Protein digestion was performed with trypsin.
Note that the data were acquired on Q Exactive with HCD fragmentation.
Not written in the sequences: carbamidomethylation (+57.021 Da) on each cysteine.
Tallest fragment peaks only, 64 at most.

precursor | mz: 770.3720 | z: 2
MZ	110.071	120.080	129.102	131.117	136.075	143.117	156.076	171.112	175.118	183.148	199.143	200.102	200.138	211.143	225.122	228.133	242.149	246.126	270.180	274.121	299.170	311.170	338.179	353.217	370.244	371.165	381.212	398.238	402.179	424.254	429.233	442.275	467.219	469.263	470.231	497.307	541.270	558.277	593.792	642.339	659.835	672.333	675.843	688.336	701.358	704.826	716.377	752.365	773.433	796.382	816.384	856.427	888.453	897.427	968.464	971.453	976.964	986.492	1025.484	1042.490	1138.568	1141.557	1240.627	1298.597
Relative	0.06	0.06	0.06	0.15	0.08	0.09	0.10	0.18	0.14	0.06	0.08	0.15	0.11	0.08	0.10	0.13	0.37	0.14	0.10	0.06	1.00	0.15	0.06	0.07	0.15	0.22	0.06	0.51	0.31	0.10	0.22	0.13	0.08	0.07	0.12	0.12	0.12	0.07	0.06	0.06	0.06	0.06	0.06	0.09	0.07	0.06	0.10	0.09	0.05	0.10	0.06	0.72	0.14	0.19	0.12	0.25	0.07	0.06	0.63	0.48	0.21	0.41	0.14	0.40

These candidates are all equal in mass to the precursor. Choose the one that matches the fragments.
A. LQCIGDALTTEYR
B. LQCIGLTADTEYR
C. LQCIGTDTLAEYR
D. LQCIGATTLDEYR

Choice D (LQCIGATTLDEYR). Totals of matched b and y ions: 9 for A, 9 for B, 9 for C and 11 for D.

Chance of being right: 99%
Matched peaks: y1 +R 175.118; y2 +Y 338.179; y3 +E 467.219; y6 +TLD 796.382; y7 +T 897.427; y8 +A 968.464; y9 +G 1025.484; y10 +I 1138.568; y11 +C 1298.597; b2 +LQ 242.149; b3 +C 402.179; y12-H2O^2+ 704.826; b2-NH3 225.122; imm Y 136.075